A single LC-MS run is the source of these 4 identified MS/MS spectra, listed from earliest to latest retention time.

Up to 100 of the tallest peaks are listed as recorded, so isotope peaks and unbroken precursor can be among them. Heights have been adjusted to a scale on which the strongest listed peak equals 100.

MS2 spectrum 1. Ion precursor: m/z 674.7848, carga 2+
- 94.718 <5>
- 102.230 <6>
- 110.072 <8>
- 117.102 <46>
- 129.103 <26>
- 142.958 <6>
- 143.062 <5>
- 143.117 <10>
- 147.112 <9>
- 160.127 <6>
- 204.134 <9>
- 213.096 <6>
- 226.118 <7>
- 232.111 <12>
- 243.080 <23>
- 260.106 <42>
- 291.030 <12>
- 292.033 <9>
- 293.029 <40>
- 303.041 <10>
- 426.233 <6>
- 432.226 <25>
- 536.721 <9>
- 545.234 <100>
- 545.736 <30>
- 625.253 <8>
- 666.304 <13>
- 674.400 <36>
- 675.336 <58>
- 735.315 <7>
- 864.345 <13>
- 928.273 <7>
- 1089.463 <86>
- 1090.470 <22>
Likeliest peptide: VC(cam)PQENQC(cam)EGK
Match probability: 0.95
Other possibilities: nothing close
Precursor error: +0.2 ppm
Measured neutral mass: 1347.555 Da
Fragment ions: 129.103 = y1-H2O+, 147.112 = y1+, 204.134 = y2+, 226.118 = PQ internal, 232.111 = a2+, 260.106 = b2+, 536.721 = y9-NH3++, 545.234 = y9++, 545.736 = y9++ M+1, 625.253 = y10++, 735.315 = y6+, 864.345 = y7+, 1089.463 = y9+, 1090.470 = y9+ M+1

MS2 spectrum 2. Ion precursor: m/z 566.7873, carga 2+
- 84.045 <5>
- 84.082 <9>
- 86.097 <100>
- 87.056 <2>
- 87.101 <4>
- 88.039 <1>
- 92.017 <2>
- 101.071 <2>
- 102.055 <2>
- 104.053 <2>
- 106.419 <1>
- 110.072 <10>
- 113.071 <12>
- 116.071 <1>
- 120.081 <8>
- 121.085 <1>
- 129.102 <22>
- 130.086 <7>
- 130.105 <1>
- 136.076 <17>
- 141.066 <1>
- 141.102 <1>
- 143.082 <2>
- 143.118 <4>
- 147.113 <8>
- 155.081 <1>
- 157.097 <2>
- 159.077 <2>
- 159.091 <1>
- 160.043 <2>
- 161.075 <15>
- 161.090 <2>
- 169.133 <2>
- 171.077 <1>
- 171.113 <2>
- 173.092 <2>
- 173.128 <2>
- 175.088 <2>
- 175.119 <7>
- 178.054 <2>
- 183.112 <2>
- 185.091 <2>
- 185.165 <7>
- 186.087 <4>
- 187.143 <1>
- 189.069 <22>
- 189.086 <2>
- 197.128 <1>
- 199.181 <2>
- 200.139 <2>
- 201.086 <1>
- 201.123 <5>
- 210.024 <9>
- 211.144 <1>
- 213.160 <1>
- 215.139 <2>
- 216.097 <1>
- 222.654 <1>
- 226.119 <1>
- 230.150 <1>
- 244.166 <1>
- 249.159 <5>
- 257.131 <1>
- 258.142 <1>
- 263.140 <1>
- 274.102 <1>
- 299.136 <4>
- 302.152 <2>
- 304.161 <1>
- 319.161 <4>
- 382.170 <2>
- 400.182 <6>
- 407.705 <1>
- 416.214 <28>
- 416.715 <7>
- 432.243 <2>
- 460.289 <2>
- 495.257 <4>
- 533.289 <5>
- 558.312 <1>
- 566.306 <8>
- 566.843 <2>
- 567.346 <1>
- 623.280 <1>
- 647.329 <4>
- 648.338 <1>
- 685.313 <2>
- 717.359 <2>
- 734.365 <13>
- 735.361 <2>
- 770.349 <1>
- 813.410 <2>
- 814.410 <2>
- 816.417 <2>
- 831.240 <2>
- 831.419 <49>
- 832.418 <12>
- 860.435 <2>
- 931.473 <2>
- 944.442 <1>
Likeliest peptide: GMIPSNTIGDK
Match probability: 0.99
Other possibilities: nothing close
Precursor error: +0.6 ppm
Measured neutral mass: 1131.560 Da
Fragment ions: 84.082 = immonium K-NH3, 86.097 = immonium L/I, 87.056 = immonium N, 87.101 = immonium L/I M+1, 88.039 = immonium D, 104.053 = immonium M, 129.102 = y1-H2O+, 130.086 = y1-NH3+, 130.105 = y1-H2O+ M+1, 143.118 = IG-CO internal, 147.113 = y1+, 157.097 = PS-CO internal, 161.075 = a2+, 171.113 = IG internal, 185.091 = PS internal, 187.143 = TI-CO internal, 189.069 = b2+, 197.128 = TI-H2O internal, 211.144 = IP internal, 215.139 = TI internal, 216.097 = NT internal, 258.142 = y5-H2O++, 299.136 = PSN internal, 302.152 = b3+, 319.161 = y3+, 400.182 = PSNT internal, 407.705 = y8-NH3++, 416.214 = y8++, 416.715 = y8++ M+1, 432.243 = y4+, 533.289 = y5+, 647.329 = y6+, 648.338 = y6+ M+1, 734.365 = y7+, 813.410 = y8-H2O+, 814.410 = y8-H2O+ M+1, 831.419 = y8+, 832.418 = y8+ M+1

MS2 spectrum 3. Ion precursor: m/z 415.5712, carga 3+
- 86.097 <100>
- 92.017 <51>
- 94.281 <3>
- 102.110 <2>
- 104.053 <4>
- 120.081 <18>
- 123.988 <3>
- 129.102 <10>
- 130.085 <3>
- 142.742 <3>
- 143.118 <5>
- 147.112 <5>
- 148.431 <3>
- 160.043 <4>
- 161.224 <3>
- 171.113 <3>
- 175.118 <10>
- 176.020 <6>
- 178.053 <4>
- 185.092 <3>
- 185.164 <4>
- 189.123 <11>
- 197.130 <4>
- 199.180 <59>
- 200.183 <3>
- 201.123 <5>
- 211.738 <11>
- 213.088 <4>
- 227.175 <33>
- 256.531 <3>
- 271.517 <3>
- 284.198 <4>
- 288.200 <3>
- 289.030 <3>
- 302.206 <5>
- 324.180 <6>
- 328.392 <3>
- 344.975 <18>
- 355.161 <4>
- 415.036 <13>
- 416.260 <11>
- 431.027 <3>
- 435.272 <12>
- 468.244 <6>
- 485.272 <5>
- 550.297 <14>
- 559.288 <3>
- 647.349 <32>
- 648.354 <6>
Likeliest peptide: KDIQIPDFLR
Match probability: 0.95
Other possibilities: nothing close
Precursor error: -0.6 ppm
Measured neutral mass: 1243.692 Da
Fragment ions: 86.097 = immonium L/I, 120.081 = immonium F, 175.118 = y1+, 185.092 = PD-CO internal, 213.088 = PD internal, 288.200 = y2+, 324.180 = y5++, 435.272 = y3+, 468.244 = b4-NH3+, 485.272 = b4+, 550.297 = y4+, 647.349 = y5+, 648.354 = y5+ M+1

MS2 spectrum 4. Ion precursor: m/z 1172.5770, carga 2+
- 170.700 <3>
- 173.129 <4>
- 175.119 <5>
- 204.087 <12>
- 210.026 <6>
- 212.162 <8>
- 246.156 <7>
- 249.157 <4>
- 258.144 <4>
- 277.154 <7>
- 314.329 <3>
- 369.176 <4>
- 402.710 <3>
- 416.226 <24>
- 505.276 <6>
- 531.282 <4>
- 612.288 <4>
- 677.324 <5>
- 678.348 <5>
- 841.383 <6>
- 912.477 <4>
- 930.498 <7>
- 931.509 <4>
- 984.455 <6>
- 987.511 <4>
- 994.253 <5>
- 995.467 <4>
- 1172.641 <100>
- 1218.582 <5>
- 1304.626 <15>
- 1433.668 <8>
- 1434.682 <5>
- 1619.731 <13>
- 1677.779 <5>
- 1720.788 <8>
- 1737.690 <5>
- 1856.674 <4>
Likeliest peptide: LANPDLTWETSEQTNIGIDAR
Match probability: 0.90
Other possibilities: nothing close
Precursor error: +2.2 ppm
Measured neutral mass: 2343.139 Da
Fragment ions: 175.119 = y1+, 246.156 = y2+, 531.282 = y5+, 987.511 = y9+, 1304.626 = y12+, 1433.668 = y13+, 1434.682 = y13+ M+1, 1619.731 = y14+, 1720.788 = y15+

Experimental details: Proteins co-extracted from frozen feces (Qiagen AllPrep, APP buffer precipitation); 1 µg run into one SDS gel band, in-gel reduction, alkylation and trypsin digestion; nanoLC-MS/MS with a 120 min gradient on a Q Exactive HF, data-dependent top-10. Recorded for this sample: organism: human gut metagenome; material: feces; clinical group: healthy; extract: protein fraction from sequential DNA/RNA/protein extraction, in-gel tryptic digest. Protein cleavage by trypsin. These spectra were measured on Q Exactive HF.